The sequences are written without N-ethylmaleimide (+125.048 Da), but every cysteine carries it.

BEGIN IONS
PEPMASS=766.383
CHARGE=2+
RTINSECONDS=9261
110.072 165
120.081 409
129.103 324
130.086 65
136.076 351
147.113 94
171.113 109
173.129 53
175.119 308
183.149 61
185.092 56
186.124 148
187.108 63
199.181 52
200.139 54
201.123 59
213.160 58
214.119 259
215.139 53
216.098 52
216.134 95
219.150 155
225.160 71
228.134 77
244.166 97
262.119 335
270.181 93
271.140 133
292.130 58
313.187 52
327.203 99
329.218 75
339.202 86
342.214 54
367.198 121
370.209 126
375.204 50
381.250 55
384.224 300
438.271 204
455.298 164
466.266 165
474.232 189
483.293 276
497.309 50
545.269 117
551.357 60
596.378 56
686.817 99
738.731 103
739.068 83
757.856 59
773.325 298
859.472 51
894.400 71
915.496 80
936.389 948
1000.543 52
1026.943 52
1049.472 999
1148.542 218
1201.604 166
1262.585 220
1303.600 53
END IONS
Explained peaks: 175.119 (y1), 474.232 (y4), 545.269 (y5), 773.325 (y6), 936.389 (y7), 1049.472 (y8), 1148.542 (y9), 1262.585 (y10), 171.113 (b2), 270.181 (b3), 384.224 (b4), 483.293 (b5), 596.378 (b6), 367.198 (b4-NH3), 466.266 (b5-NH3), 455.298 (a5), 185.092 (int(PS)), 186.124 (int(VN-CO)), 213.160 (int(VI)), 214.119 (int(VN)), 271.140 (int(GVN)), 313.187 (int(VNV)), 327.203 (int(NVI)), 370.209 (int(GVNV)), 136.076 (Imm-Y)
Call: LGVNVIYCAPSDR - firm, 99%
Modified residues: only the fixed ones; Share of listed intensity explained: 60%; Bond coverage: 9 of 12; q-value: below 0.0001; Protein match: Structural maintenance of chromosomes protein 5 (SMC5, Q7YU66); Taxon: Drosophila melanogaster

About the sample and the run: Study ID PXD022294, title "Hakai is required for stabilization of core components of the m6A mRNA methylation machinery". Sample species: Drosophila melanogaster. The sample: strain: S2R+; material: cells; genotype: control knockdown (lacZ dsRNA). Digestion was done with trypsin. The spectra come from Q Exactive Plus, and fragmentation was by HCD.